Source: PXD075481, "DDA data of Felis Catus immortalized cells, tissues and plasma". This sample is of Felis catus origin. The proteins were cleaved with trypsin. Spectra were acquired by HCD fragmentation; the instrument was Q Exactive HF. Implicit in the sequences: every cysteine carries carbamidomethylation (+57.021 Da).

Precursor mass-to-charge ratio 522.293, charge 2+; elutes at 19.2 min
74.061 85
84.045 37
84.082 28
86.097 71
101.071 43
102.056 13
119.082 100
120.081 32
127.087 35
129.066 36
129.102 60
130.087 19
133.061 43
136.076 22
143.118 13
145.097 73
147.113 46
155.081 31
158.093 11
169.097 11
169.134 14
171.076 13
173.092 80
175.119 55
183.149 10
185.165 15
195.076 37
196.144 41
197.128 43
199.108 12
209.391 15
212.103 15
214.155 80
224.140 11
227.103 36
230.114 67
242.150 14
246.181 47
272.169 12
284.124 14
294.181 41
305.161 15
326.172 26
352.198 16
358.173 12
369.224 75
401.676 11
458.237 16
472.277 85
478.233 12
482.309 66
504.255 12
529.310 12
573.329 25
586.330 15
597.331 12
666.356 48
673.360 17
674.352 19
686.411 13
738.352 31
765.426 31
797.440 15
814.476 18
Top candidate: TQQLTPEVK, 99%
Modified residues: none | Chemical formula: C45H78N12O16 | Monoisotopic mass: 1042.5659 Da | Cleavages seen: 6 of 8 | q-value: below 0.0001 | From protein: Alpha-2-macroglobulin (A2M, A0ABI7YCN6) | Organism: Felis catus | Residues the ladder does not order: T1-Q2, P6-E7
Identified fragments: 74.061 -> a1; 84.045 -> E-18 immonium; 84.082 -> K-17 immonium; 86.097 -> L/I immonium; 101.071 -> Q immonium; 102.056 -> E immonium; 129.102 -> y1-18; 130.087 -> y1-17; 147.113 -> y1; 212.103 -> b2-18; 230.114 -> b2; 246.181 -> y2; 326.172 -> internal PEV; 358.173 -> b3; 472.277 -> y4; 573.329 -> y5; 686.411 -> y6; 797.440 -> y7-17; 814.476 -> y7